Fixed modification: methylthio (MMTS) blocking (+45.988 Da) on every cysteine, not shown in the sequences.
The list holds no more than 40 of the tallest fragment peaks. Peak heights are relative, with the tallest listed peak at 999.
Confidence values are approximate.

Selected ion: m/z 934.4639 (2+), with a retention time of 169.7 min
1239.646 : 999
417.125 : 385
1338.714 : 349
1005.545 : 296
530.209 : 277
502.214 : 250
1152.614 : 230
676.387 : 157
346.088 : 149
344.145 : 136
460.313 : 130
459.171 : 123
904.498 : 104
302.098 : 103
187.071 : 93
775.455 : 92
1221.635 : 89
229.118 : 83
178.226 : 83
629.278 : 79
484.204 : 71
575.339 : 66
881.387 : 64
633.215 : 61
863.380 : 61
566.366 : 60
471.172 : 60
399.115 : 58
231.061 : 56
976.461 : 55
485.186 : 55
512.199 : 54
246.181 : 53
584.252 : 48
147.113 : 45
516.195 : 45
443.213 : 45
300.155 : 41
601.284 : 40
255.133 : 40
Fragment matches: 147.113 is y(1), 187.071 is b(2), 229.118 is DL internal, 231.061 is DD internal, 246.181 is y(2), 302.098 is b(3), 344.145 is DDL internal, 346.088 is DDD internal, 399.115 is b(4)-H2O, 417.125 is b(4), 443.213 is DDLV internal, 459.171 is DDDL internal, 460.313 is y(4), 502.214 is a(5), 512.199 is b(5)-H2O, 530.209 is b(5), 575.339 is y(5), 601.284 is a(6), 629.278 is b(6), 676.387 is y(6), 775.455 is y(7), 863.380 is b(8), 904.498 is y(8), 1005.545 is y(9), 1152.614 is y(10), 1221.635 is y(11)-H2O, 1239.646 is y(11), 1338.714 is y(12)
Candidates, best first: {"ADDDLVSFTEVTDTLVK": "very strong, 99%"}
Matched intensity: 87%; Bond coverage: 14 of 16; Protein: Probable helicase senataxin (Setx, A2AKX3); Location: 885-901; Observed mass: 1866.913 Da

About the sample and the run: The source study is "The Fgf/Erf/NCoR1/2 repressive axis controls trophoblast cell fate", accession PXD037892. This sample is of Mus musculus origin. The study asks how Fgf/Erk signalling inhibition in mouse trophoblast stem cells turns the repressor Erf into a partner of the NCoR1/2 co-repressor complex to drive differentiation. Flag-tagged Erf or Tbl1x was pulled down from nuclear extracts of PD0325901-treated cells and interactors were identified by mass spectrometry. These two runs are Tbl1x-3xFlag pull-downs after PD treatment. Experimental condition: strain: TSGFP trophoblast stem cell line; material: trophoblast stem cells; genotype: Tbl1x-3xFlag overexpression; treatment: PD0325901; dose: 3 µM; extract: anti-FLAG co-immunoprecipitation of nuclear extract, on-bead digest; method: Orbitrap Fusion Lumos. Proteins were subjected to digestion with trypsin. The fragments were produced by HCD.